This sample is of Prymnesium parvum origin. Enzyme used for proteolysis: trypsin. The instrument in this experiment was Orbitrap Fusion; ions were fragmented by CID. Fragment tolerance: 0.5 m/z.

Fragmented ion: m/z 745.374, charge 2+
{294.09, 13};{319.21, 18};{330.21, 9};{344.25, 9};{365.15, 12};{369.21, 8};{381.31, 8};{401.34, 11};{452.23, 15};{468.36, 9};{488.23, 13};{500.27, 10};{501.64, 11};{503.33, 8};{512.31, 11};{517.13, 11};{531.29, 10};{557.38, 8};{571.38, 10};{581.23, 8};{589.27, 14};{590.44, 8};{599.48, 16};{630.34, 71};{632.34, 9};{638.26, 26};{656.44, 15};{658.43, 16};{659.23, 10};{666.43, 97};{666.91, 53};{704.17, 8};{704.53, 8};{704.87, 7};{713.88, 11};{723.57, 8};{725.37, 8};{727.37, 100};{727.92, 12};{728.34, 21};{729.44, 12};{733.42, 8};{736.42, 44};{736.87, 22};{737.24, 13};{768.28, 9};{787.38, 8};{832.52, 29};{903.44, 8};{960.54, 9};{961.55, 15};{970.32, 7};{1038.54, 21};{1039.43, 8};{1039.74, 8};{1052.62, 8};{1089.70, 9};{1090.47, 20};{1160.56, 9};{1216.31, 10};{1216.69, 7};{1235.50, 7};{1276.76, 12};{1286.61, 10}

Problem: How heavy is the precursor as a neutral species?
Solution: That works out to 1488.733 Da: (m/z − 1.00728) × 2.

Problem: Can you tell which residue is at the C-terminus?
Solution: R = arginine.

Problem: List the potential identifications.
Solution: TIDAQEQDTSLLR, 99%

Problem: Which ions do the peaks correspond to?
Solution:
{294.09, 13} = unassigned;{319.21, 18} = unassigned;{330.21, 9} = b3;{344.25, 9} = unassigned;{365.15, 12} = unassigned;{369.21, 8} = unassigned;{381.31, 8} = unassigned;{401.34, 11} = y3 or b4;{452.23, 15} = unassigned;{468.36, 9} = unassigned;{488.23, 13} = y4;{500.27, 10} = unassigned;{501.64, 11} = unassigned;{503.33, 8} = unassigned;{512.31, 11} = b5-NH3;{517.13, 11} = unassigned;{531.29, 10} = unassigned;{557.38, 8} = unassigned;{571.38, 10} = y5-H2O;{581.23, 8} = y10(2+);{589.27, 14} = y5;{590.44, 8} = unassigned;{599.48, 16} = unassigned;{630.34, 71} = unassigned;{632.34, 9} = unassigned;{638.26, 26} = unassigned;{656.44, 15} = unassigned;{658.43, 16} = b6;{659.23, 10} = unassigned;{666.43, 97} = unassigned;{666.91, 53} = unassigned;{704.17, 8} = unassigned;{704.53, 8} = y6;{704.87, 7} = unassigned;{713.88, 11} = unassigned;{723.57, 8} = unassigned;{725.37, 8} = unassigned;{727.37, 100} = unassigned;{727.92, 12} = unassigned;{728.34, 21} = unassigned;{729.44, 12} = unassigned;{733.42, 8} = unassigned;{736.42, 44} = p-H2O(2+);{736.87, 22} = unassigned;{737.24, 13} = unassigned;{768.28, 9} = b7-H2O;{787.38, 8} = unassigned;{832.52, 29} = y7;{903.44, 8} = unassigned;{960.54, 9} = unassigned;{961.55, 15} = y8;{970.32, 7} = unassigned;{1038.54, 21} = unassigned;{1039.43, 8} = unassigned;{1039.74, 8} = unassigned;{1052.62, 8} = unassigned;{1089.70, 9} = y9 or b10;{1090.47, 20} = unassigned;{1160.56, 9} = y10;{1216.31, 10} = unassigned;{1216.69, 7} = unassigned;{1235.50, 7} = unassigned;{1276.76, 12} = unassigned;{1286.61, 10} = unassigned

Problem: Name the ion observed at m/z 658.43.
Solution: The peak at m/z 658.43 is b6: the first 6 residues (TIDAQE), charge 1+.

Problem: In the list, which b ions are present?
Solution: b3 and b6.